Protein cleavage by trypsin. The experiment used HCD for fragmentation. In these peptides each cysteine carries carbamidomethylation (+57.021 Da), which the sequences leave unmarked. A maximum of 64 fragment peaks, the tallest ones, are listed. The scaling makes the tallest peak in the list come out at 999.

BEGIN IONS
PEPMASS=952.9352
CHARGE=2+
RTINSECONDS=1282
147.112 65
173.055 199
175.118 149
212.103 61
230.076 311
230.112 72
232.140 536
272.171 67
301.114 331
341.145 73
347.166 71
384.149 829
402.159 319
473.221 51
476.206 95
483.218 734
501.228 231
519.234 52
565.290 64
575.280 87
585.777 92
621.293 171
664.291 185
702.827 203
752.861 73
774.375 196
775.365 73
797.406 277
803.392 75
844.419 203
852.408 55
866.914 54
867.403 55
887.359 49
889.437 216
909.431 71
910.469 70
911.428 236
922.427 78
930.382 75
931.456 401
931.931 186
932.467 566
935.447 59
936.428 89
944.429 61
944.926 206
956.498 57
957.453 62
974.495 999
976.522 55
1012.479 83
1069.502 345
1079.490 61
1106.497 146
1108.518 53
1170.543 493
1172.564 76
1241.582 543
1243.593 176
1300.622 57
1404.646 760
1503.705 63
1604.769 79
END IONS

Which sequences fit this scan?
(carb)-EGATVYATGTHAQVEDGR
ID confidence: near certain, 99%

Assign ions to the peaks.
[(173.055, "b1"), (175.118, "y1"), (212.103, "int. GAT-H2O"), (230.076, "b2"), (230.112, "int. GAT"), (232.140, "y2"), (301.114, "b3"), (347.166, "y3"), (384.149, "b4-H2O"), (402.159, "b4"), (476.206, "y4"), (483.218, "b5-H2O"), (501.228, "b5"), (575.280, "y5"), (585.777, "y11 2+"), (621.293, "y12 2+"), (664.291, "b6"), (702.827, "y13 2+"), (774.375, "y7"), (866.914, "y17 2+"), (911.428, "y8"), (944.429, "prec-NH3 2+"), (1012.479, "y9"), (1069.502, "y10"), (1170.543, "y11"), (1241.582, "y12"), (1404.646, "y13"), (1503.705, "y14"), (1604.769, "y15")]